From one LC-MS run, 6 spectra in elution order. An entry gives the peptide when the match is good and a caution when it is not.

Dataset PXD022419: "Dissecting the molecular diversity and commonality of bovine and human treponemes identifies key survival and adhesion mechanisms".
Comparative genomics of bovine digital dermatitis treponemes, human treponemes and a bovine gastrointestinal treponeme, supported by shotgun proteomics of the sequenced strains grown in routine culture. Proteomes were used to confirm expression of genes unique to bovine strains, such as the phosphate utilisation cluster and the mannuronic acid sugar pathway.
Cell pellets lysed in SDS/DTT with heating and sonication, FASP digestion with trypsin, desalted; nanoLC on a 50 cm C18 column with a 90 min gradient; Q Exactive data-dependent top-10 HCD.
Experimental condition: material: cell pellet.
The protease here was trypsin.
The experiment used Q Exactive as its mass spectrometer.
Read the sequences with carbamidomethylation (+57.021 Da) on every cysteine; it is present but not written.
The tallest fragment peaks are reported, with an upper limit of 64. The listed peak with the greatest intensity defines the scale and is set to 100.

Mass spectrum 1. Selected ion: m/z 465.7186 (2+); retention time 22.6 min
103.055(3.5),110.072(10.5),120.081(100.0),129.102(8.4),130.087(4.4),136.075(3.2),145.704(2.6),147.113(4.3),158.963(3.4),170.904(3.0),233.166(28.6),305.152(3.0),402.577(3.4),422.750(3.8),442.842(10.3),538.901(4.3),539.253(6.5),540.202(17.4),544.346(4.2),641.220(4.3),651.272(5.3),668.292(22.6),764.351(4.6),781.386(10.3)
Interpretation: unknown

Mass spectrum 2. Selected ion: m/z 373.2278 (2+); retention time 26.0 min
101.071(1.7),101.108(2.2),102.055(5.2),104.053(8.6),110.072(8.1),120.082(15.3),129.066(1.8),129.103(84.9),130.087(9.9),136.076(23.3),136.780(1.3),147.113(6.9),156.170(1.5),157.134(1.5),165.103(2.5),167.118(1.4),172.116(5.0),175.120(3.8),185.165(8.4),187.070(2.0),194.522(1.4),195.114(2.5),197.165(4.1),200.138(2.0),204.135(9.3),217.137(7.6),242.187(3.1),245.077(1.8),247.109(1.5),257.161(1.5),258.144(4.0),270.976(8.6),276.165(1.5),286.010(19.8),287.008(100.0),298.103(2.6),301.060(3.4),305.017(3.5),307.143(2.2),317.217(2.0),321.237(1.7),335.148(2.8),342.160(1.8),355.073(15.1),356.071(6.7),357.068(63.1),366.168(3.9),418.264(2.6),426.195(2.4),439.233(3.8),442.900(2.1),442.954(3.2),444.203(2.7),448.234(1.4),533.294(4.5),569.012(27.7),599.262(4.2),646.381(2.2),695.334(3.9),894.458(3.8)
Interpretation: VIDTIGK 0.90
Elemental formula: C33H60N8O11; Bonds covered: 6 of 6; Source protein: Branched-chain amino acid transport system II carrier protein (HMPREF9195_00882, A0AA87TFC6)
Marked peaks:
101.071(1.7) = unknown,101.108(2.2) = immonium K,102.055(5.2) = unknown,104.053(8.6) = unknown,110.072(8.1) = unknown,120.082(15.3) = unknown,129.066(1.8) = unknown,129.103(84.9) = y1-H2O,130.087(9.9) = y1-NH3,136.076(23.3) = unknown,136.780(1.3) = unknown,147.113(6.9) = y1,156.170(1.5) = unknown,157.134(1.5) = unknown,165.103(2.5) = unknown,167.118(1.4) = unknown,172.116(5.0) = unknown,175.120(3.8) = unknown,185.165(8.4) = a2,187.070(2.0) = unknown,194.522(1.4) = unknown,195.114(2.5) = unknown,197.165(4.1) = unknown,200.138(2.0) = unknown,204.135(9.3) = y2,217.137(7.6) = unknown,242.187(3.1) = unknown,245.077(1.8) = unknown,247.109(1.5) = unknown,257.161(1.5) = unknown,258.144(4.0) = y5-H2O^2,270.976(8.6) = unknown,276.165(1.5) = unknown,286.010(19.8) = unknown,287.008(100.0) = unknown,298.103(2.6) = unknown,301.060(3.4) = unknown,305.017(3.5) = unknown,307.143(2.2) = unknown,317.217(2.0) = y3,321.237(1.7) = unknown,335.148(2.8) = unknown,342.160(1.8) = unknown,355.073(15.1) = unknown,356.071(6.7) = unknown,357.068(63.1) = unknown,366.168(3.9) = unknown,418.264(2.6) = y4,426.195(2.4) = unknown,439.233(3.8) = unknown,442.900(2.1) = unknown,442.954(3.2) = unknown,444.203(2.7) = unknown,448.234(1.4) = unknown,533.294(4.5) = y5,569.012(27.7) = unknown,599.262(4.2) = unknown,646.381(2.2) = y6,695.334(3.9) = unknown,894.458(3.8) = unknown

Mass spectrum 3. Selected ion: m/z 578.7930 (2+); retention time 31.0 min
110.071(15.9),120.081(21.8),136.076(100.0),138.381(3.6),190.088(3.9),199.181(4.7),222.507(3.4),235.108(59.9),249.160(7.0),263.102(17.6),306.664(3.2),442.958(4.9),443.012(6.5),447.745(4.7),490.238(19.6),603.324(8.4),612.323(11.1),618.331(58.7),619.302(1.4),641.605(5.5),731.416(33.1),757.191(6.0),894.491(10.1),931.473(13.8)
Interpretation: DFYLSNNRK 0.70
Marked peaks:
110.071(15.9) = unknown,120.081(21.8) = immonium F,136.076(100.0) = immonium Y,138.381(3.6) = unknown,190.088(3.9) = unknown,199.181(4.7) = unknown,222.507(3.4) = unknown,235.108(59.9) = a2,249.160(7.0) = unknown,263.102(17.6) = b2,306.664(3.2) = unknown,442.958(4.9) = unknown,443.012(6.5) = unknown,447.745(4.7) = y7^2,490.238(19.6) = unknown,603.324(8.4) = unknown,612.323(11.1) = unknown,618.331(58.7) = y5,619.302(1.4) = unknown,641.605(5.5) = unknown,731.416(33.1) = y6,757.191(6.0) = unknown,894.491(10.1) = unknown,931.473(13.8) = unknown

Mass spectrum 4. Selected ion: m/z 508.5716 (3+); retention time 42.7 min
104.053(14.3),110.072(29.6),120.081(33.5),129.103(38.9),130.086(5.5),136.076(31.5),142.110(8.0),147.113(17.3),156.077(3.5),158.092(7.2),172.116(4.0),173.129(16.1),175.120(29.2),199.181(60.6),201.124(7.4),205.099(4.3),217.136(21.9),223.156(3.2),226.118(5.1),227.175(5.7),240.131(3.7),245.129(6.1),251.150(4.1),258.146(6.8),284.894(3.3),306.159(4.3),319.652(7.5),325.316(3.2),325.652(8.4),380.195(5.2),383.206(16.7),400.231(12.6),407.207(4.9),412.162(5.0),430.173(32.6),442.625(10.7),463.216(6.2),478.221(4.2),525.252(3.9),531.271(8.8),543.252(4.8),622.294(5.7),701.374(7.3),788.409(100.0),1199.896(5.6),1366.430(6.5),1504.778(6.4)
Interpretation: YEHIPFDNTTMR 0.95
Elemental formula: C67H98N18O21S; Bonds covered: 6 of 11; Source protein: diguanylate cyclase (HMPREF9195_00133, A0AA87THM2)
Marked peaks:
104.053(14.3) = immonium M,110.072(29.6) = immonium H,120.081(33.5) = immonium F,129.103(38.9) = unknown,130.086(5.5) = unknown,136.076(31.5) = immonium Y,142.110(8.0) = unknown,147.113(17.3) = unknown,156.077(3.5) = unknown,158.092(7.2) = y1-NH3,172.116(4.0) = unknown,173.129(16.1) = unknown,175.120(29.2) = y1,199.181(60.6) = unknown,201.124(7.4) = unknown,205.099(4.3) = unknown,217.136(21.9) = unknown,223.156(3.2) = unknown,226.118(5.1) = unknown,227.175(5.7) = unknown,240.131(3.7) = unknown,245.129(6.1) = unknown,251.150(4.1) = unknown,258.146(6.8) = unknown,284.894(3.3) = unknown,306.159(4.3) = y2,319.652(7.5) = unknown,325.316(3.2) = unknown,325.652(8.4) = unknown,380.195(5.2) = EHI internal,383.206(16.7) = unknown,400.231(12.6) = unknown,407.207(4.9) = y3,412.162(5.0) = b3-H2O,430.173(32.6) = b3,442.625(10.7) = unknown,463.216(6.2) = unknown,478.221(4.2) = unknown,525.252(3.9) = b4-H2O,531.271(8.8) = unknown,543.252(4.8) = b4,622.294(5.7) = y5,701.374(7.3) = unknown,788.409(100.0) = unknown,1199.896(5.6) = unknown,1366.430(6.5) = unknown,1504.778(6.4) = unknown
Another precursor seems to contribute: LISGIMPQR, charge 2, m/z 507.79; its peaks: 227.18: b2, 400.23: y3, 531.27: y4, 701.37: y6, 788.41: y7

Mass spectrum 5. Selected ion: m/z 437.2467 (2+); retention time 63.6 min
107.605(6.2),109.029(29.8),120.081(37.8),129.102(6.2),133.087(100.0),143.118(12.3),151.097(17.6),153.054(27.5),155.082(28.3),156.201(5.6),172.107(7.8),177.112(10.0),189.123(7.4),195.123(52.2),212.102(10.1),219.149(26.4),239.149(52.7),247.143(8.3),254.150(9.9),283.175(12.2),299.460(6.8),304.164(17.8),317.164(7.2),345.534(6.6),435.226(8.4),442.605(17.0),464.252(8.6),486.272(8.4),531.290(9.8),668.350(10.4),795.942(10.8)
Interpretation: unknown

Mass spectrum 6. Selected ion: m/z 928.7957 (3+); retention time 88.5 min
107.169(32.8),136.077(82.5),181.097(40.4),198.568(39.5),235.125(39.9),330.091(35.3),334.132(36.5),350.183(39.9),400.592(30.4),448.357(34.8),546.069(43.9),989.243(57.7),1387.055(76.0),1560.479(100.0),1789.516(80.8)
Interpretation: no peptide assigned